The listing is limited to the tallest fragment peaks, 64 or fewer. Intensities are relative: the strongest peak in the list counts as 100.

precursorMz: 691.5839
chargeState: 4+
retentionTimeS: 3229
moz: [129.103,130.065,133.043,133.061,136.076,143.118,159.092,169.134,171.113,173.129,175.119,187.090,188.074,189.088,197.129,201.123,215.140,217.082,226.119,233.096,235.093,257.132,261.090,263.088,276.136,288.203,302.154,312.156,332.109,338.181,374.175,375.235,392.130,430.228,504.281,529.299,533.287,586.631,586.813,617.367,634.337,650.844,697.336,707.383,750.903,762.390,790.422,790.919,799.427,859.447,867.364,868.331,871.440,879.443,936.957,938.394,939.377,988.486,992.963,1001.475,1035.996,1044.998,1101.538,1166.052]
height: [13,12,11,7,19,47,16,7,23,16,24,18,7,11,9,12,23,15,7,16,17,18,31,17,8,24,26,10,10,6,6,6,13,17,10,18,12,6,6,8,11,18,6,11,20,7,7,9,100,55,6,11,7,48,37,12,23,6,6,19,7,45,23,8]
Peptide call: GLMMELSEDC(+57.02)PSIQDRFHLSEIR (confident)
Mods: carbamidomethylation on C10 | Molecular formula: C116H187N33O39S3 | Calculated monoisotopic mass: 2762.2826 Da | Mass error: +8.6 ppm | Explained intensity: 69% | Cleavages seen: 18 of 22 | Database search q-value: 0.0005 | Organism: Homo sapiens | Stretches of unproven order: G1-L2, R16-H18, S20-E21
Assigned peaks:
Imm-C(cam): 133.04
a2: 143.12
b2: 171.11
internal LS-CO: 173.13
y1: 175.12
internal SE-CO: 189.09
internal LS: 201.12
internal SE: 217.08
internal ME-CO: 233.10
internal MM-CO: 235.09
internal ME: 261.09
internal MM: 263.09
y2: 288.20
b3: 302.15
internal SED: 332.11
internal HLS: 338.18
internal MEL: 374.18
internal MME: 392.13
y4: 504.28
y8^2+: 529.30
y13^3+: 533.29
y14^3+: 586.63
y9^2+: 586.81
y5: 617.37
y10^2+: 650.84
y11^2+: 707.38
y12^2+: 750.90
y13-H2O^2+: 790.42
y13-NH3^2+: 790.92
y13^2+: 799.43
y14^2+: 879.44
y15^2+: 936.96
y16-NH3^2+: 992.96
y16^2+: 1001.48
y17-H2O^2+: 1036.00
y17^2+: 1045.00
y18^2+: 1101.54
y19^2+: 1166.05

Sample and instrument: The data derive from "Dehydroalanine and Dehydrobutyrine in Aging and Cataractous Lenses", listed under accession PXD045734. The sample is from Homo sapiens. The protease used was trypsin. Spectra were recorded on Q Exactive using HCD fragmentation.